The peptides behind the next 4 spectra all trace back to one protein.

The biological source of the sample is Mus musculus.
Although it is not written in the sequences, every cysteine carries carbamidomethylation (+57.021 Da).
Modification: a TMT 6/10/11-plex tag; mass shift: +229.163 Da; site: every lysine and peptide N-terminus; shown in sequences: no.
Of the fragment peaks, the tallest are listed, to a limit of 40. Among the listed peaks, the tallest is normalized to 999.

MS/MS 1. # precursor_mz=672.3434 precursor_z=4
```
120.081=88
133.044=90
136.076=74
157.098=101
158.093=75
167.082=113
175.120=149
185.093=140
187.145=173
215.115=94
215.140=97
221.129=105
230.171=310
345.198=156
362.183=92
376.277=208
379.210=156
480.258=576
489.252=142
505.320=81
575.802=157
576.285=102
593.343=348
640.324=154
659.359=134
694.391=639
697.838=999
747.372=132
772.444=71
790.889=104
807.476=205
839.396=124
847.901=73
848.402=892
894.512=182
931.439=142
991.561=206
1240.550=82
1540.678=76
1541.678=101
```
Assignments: imm(F) 120.081, imm(C(cam)) 133.044, internal PS-CO 157.098, y1-NH3 158.093, internal PS-H2O 167.082, y1 175.120, internal PS 185.093, internal LT-CO 187.145, y2-NH3 215.115, internal LT 215.140, cleaved tag 230.171, b1 345.198, y3-NH3 362.183, y3 379.210, y4 480.258, b3 489.252, b7++ 575.802, b4 576.285, y5 593.343, b8++ 640.324, internal GKEN[+0.9840] 659.359, y6 694.391, b9++ 697.838, b10++ 747.372, b11++ 790.889, y7 807.476, b12-H2O++ 839.396, b12++ 848.402, y8 894.512, b14-H2O++ 931.439, y9 991.561
Best hit: N[+0.9840]GSSCGKEN[+0.9840]VSDPSLTITFGR, probability 99%

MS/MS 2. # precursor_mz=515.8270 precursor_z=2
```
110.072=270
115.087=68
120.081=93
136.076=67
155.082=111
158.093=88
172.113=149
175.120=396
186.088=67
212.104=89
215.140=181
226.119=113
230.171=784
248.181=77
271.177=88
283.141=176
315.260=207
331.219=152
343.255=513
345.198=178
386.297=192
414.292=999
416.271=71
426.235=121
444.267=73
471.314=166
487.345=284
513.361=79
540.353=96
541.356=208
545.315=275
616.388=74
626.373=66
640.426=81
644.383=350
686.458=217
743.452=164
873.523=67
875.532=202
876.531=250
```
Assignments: y1-NH3 158.093, y1 175.120, cleaved tag 230.171, y2-NH3 271.177, b1 345.198, a2 416.271, b2 444.267, b3 545.315, a4 616.388, b4-H2O 626.373, b4 644.383, y6 686.458, b5 743.452
Best hit: N[+0.9840]VTVVLR, probability 99%

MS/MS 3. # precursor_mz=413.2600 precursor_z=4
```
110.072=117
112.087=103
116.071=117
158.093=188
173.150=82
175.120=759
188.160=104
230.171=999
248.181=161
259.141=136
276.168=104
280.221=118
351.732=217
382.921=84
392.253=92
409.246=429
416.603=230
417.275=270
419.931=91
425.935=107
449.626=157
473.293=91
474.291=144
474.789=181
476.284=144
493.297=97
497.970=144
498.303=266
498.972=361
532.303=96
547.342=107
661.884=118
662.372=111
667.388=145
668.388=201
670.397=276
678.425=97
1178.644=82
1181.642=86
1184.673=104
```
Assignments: imm(R-NH3) 112.087, y1-NH3 158.093, y1 175.120, cleaved tag 230.171, y2-NH3 259.141, y2 276.168, b2++ 351.732, b4+++ 392.253, b3++ 409.246, y5++ 417.275, b5+++ 425.935, y6++ 474.789, y4 476.284, y7++ 532.303
Best hit: KDN[+0.9840]KTVTR, probability 99%

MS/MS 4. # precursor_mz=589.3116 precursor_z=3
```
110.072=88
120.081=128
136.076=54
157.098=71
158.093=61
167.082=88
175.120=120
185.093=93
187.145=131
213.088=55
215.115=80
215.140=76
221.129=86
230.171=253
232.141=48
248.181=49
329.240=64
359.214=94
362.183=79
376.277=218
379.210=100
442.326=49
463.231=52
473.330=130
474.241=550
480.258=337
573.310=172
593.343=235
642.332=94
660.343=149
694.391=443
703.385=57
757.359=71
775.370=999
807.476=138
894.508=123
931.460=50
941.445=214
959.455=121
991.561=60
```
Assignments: imm(F) 120.081, internal PS-CO 157.098, y1-NH3 158.093, internal PS-H2O 167.082, y1 175.120, internal PS 185.093, internal LT-CO 187.145, internal DP 213.088, y2-NH3 215.115, internal LT 215.140, cleaved tag 230.171, y2 232.141, b1 359.214, y3-NH3 362.183, y3 379.210, y4-NH3 463.231, b2 474.241, y4 480.258, b3 573.310, y5 593.343, b4-H2O 642.332, b4 660.343, y6 694.391, b5-H2O 757.359, b5 775.370, y7 807.476, y8 894.508, a7 931.460, b7-H2O 941.445, b7 959.455, y9 991.561
Best hit: EN[+0.9840]VSDPSLTITFGR, probability 99%

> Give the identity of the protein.
Lysosome-associated membrane glycoprotein 1 (Lamp1, P11438).

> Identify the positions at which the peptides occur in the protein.
NGSSCGKENVSDPSLTITFGR (70-90), ENVSDPSLTITFGR (77-90), NVTVVLR (159-165), KDNKTVTR (238-245).

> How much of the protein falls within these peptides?
They cover 9% of the protein, 36 of its 406 residues.